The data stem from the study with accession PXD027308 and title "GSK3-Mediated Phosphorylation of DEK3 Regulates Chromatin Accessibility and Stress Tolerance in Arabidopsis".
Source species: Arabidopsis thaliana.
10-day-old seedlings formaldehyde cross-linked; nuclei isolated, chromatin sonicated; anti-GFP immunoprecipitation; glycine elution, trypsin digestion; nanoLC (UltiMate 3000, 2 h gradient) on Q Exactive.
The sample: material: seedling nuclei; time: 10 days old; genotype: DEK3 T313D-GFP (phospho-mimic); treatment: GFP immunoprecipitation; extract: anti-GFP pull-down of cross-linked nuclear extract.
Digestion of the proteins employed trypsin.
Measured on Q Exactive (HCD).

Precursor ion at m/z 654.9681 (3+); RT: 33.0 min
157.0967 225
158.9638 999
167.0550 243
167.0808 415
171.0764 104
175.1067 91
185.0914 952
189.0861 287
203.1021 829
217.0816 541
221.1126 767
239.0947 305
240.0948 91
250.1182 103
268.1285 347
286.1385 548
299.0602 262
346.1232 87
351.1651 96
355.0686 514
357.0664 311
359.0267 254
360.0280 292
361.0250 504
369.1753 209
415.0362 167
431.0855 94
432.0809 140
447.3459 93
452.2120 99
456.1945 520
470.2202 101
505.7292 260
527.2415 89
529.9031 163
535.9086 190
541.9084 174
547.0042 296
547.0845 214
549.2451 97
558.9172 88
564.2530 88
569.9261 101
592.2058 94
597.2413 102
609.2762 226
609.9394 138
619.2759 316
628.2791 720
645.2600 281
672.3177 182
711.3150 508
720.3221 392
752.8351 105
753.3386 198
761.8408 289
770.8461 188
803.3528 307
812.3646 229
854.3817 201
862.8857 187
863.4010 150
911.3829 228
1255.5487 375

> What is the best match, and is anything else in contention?
* TDEGNKEHVSSAPSTTTTT (0.99)

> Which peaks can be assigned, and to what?
| m/z | ion |
|---|---|
| 221.11 | y2 |
| 217.08 | b2 |
| 346.12 | b3 |
| 911.38 | b8 |
| 456.19 | b8^2 |
| 505.73 | b9^2 |
| 549.25 | b10^2 |
| 1255.55 | b12 |
| 628.28 | b12^2 |
| 720.32 | b14^2 |
| 770.85 | b15^2 |
| 203.10 | y2-H2O |
| 619.28 | b12-H2O^2 |
| 711.32 | b14-H2O^2 |
| 761.84 | b15-H2O^2 |
| 812.36 | b16-H2O^2 |
| 862.89 | b17-H2O^2 |
| 189.09 | a2 |
| 268.13 | PST-H2O internal |
| 286.14 | PST internal |

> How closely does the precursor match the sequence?
The calculated m/z is 654.9677, so the error is +0.5 ppm.

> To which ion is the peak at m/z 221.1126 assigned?
m/z 221.1126 is y2: the last 2 residues (TT), charge 1+.